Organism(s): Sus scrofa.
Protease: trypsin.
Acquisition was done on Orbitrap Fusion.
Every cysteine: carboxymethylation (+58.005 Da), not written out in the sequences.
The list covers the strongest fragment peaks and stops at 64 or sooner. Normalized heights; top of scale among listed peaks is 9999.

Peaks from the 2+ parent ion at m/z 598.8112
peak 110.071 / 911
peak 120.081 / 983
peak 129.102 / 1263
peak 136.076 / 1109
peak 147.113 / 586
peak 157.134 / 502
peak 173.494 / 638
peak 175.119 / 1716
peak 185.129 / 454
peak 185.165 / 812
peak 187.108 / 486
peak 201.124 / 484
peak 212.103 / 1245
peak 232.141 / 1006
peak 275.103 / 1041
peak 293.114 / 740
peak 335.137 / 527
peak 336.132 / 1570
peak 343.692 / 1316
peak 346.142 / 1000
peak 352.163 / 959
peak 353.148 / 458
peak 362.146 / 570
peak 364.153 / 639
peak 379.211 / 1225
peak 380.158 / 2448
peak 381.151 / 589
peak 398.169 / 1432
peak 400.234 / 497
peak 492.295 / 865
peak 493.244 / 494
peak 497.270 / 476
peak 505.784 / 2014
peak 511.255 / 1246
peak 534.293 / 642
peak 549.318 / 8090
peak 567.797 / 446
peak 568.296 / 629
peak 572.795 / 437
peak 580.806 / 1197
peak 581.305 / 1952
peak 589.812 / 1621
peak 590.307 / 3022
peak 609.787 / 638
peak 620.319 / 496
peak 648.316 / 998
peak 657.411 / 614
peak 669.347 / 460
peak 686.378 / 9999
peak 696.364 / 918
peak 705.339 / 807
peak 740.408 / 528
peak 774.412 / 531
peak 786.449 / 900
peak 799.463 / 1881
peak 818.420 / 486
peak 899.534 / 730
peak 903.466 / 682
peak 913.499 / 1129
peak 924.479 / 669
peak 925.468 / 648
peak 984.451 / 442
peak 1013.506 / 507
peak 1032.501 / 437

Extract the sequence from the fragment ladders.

Precursor m/z = 598.8112, charge = 2+, neutral mass = 1195.608 Da.

Series: y; read from: C-terminus; start: water plus a proton (19.018):
y1 175.119: +156.101 = R
y2 232.141: +57.022 = G
y3 379.211: +147.070 = F
y4 492.295: +113.084 = L/I
y5 549.318: +57.023 = G
y6 686.378: +137.060 = H
y7 799.463: +113.085 = L/I
y8 913.499: +114.036 = N
Step from the final y ion to the whole peptide (MH+): 283.12 = perhaps P + W (order unknown)

b ions, from the N-terminus, starting at a proton (1.007):
b 398.169: +397.162 = a gap (residues unknown)
b 511.255: +113.086 = L/I
b 648.316: +137.061 = H
b 705.339: +57.023 = G
b 818.420: +113.081 = L/I
Last b -> MH+ - H2O (whole peptide): 360.18 = a gap (residues unknown)

What the steps support is <gap 283.12>NLHGLFGR; they leave the rest open. Leu and Ile weigh the same, so both are written L.

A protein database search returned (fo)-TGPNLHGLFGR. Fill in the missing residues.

283.12 = (fo)-TGP (calculated 283.117)
Its calculated mass is 1195.610 Da, and the precursor gives 1195.608.

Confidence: 0.85
Interpreted peaks:
imm. H 110.071
imm. F 120.081
y_1 175.119
int. PN 212.103
y_2 232.141
y_6 2+ 343.692
y_3 379.211
b_4-H2O 380.158
b_4 398.169
y_7 2+ 400.234
y_4 492.295
b_5-H2O 493.244
y_9-NH3 2+ 497.270
y_9 2+ 505.784
b_5 511.255
y_10 2+ 534.293
y_5 549.318
p-H2O 2+ 589.812
p-NH3 2+ 590.307
a_6 620.319
b_6 648.316
y_6-NH3 669.347
y_6 686.378
b_7 705.339
y_7 799.463
b_8 818.420
y_8 913.499